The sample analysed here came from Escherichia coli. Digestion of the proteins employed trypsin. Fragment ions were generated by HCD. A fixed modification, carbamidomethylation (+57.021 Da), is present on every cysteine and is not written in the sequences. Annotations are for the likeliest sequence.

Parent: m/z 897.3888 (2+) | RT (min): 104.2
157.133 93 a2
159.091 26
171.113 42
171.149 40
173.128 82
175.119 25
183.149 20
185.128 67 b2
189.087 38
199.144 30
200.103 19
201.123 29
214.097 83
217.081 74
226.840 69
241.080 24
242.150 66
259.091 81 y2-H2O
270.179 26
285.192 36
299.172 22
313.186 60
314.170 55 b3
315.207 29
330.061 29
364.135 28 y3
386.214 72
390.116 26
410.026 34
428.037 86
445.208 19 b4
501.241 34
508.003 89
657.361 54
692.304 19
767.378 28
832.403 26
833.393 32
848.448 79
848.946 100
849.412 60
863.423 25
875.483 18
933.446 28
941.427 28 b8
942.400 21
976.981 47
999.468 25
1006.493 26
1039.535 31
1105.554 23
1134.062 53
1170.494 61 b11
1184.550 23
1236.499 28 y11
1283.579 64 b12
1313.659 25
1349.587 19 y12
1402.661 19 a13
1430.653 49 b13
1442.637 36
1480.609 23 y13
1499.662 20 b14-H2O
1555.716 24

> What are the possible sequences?
ALEMIDMHGGDLFSEE
Reliability: 99%
Alternatives: none close

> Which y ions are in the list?
y3, y11, y12 and y13.

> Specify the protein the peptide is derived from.
Cell shape-determining protein MreB (mreB, P0A9X4), residues 332 to 347.

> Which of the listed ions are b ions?
b2, b3, b4, b8, b11, b12 and b13.

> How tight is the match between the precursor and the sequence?
Error in ppm: -1.0 (calculated m/z 897.3897).